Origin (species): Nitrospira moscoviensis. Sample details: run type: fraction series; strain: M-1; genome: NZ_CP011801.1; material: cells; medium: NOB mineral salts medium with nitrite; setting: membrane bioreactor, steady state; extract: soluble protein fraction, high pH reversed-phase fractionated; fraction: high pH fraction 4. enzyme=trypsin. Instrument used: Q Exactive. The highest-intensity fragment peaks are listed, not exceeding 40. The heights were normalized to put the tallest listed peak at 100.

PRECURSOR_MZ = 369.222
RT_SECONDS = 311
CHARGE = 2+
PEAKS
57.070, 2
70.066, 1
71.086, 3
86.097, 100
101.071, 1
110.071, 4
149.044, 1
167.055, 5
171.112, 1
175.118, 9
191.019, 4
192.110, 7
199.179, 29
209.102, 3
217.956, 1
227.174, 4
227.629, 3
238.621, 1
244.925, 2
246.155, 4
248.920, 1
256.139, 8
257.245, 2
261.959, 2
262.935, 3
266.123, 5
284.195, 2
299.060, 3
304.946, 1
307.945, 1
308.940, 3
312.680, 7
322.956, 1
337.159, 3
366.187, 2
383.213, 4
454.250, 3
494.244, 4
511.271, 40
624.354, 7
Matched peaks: 175.118 [y1 +R], 246.155 [y2 +A], 383.213 [y3 +H], 454.250 [y4 +A], 227.629 [y4^2], 511.271 [y5 +G], 256.139 [y5^2], 624.354 [y6 +L], 312.680 [y6^2], 227.174 [b2 +LL], 284.195 [b3 +G], 366.187 [y3-NH3], 494.244 [y5-NH3], 199.179 [a2], 171.112 [internal LG], 209.102 [internal AH], 266.123 [internal GAH], 337.159 [internal GAHA], 86.097 [L/I immonium], 110.071 [H immonium]
Putative peptide: LLGAHAR (99%)
PTMs: none | Formula: C32H56N12O8 | Calculated mass: 736.4344 Da | Explained intensity: 83% | Bonds covered: 6 of 6 | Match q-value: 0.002 | Protein's organism: Nitrospira moscoviensis | Measured neutral mass: 736.429 Da | Order taken from the database: none